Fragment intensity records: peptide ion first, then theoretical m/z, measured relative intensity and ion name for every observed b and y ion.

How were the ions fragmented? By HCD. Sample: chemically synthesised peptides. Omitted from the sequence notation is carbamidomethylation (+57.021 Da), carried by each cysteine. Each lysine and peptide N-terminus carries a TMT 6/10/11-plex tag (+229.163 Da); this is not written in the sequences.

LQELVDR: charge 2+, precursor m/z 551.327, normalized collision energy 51
175.119	100	y1
290.146	8	y2
343.254	41	b1
389.214	4	y3
471.313	48	b2
502.298	9	y4
600.355	46	b3
631.341	2	y5
713.440	6	b4
759.400	1	y6

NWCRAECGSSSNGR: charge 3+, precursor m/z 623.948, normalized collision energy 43
175.119	93	y1
232.140	24	y2
344.213	83	b1
346.183	19	y3
423.716	33	b4^2+
433.215	33	y4
459.234	7	b5^2+
520.247	39	y5
523.756	32	b6^2+
530.292	72	b2
590.760	8	y11^2+
603.771	9	b7^2+
607.279	33	y6
632.282	29	b8^2+
664.301	96	y7
670.775	19	y12^2+
675.798	31	b9^2+
690.323	42	b3
719.314	32	b10^2+
762.830	19	b11^2+
763.815	31	y13^2+
819.851	17	b12^2+
824.332	100	y8
848.362	36	b13^2+
953.374	35	y9
1024.411	52	y10

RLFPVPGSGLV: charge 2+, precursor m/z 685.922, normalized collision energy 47
118.086	15	y1
231.170	29	y2
386.271	100	b1
421.776	53	b5^2+
470.303	17	b6^2+
498.813	47	b7^2+
499.355	22	b2
529.298	25	y6
542.329	17	b8^2+
570.840	8	b9^2+
646.424	46	b3
743.477	42	b4
842.545	41	b5
996.619	7	b7
1083.651	7	b8
1140.673	12	b9

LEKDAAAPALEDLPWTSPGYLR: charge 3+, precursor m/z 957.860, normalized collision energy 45
175.119	26	y1
288.203	4	y2
343.254	12	b1
397.214	1	y7^2+
415.281	3	b3^2+
451.266	2	y3
472.297	26	b2
472.794	100	b4^2+
508.313	49	b5^2+
543.832	55	b6^2+
579.350	43	b7^2+
605.341	23	y5
627.877	10	b8^2+
663.395	17	b9^2+
692.373	14	y6
719.937	3	b10^2+
784.458	2	b11^2+
793.420	18	y7
829.555	5	b3
841.972	6	b12^2+
944.582	38	b4
979.500	13	y8
1015.619	18	b5
1076.552	36	y9
1086.656	22	b6
1157.693	11	b7
1189.636	22	y10
1304.663	4	y11
1325.783	1	b9
1433.706	2	y12
1714.880	2	y15

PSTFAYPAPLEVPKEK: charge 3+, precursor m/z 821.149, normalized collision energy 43
327.223	1	b1
376.276	26	y1
414.255	14	b2
480.318	27	y4^2+
505.318	12	y2
515.303	40	b3
529.852	10	y5^2+
594.374	2	y6^2+
650.916	1	y7^2+
662.371	61	b4
699.442	8	y8^2+
733.408	100	b5
783.487	1	y10^2+
862.576	5	y3
896.472	51	b6
959.629	48	y4
993.524	3	b7
1058.697	5	y5
1064.561	13	b8
1187.740	2	y6
1300.824	1	y7
1397.877	3	y8
1403.741	1	b11

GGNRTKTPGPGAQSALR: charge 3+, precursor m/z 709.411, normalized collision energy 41
175.119	100	y1
307.682	7	b4^2+
344.213	7	b2
359.240	5	y3
536.835	7	b6^2+
574.331	5	y5
587.359	6	b7^2+
614.357	10	b4
645.368	7	y6
664.396	7	b9^2+
702.389	7	y7
741.433	10	b11^2+
776.952	10	b12^2+
799.442	16	y8
840.981	21	b13^2+
856.464	11	y9
884.497	24	b14^2+
920.016	15	b15^2+
920.521	14	y16^2+
953.516	51	y10
976.558	68	b16^2+
1054.564	9	y11

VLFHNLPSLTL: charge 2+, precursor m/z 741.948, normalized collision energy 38
233.150	6	y2
329.239	6	b1
420.750	100	b5^2+
442.323	12	b2
477.292	29	b6^2+
525.819	2	b7^2+
530.318	7	y5
569.335	4	b8^2+
589.391	30	b3
726.450	14	b4
840.493	25	b5
953.577	12	b6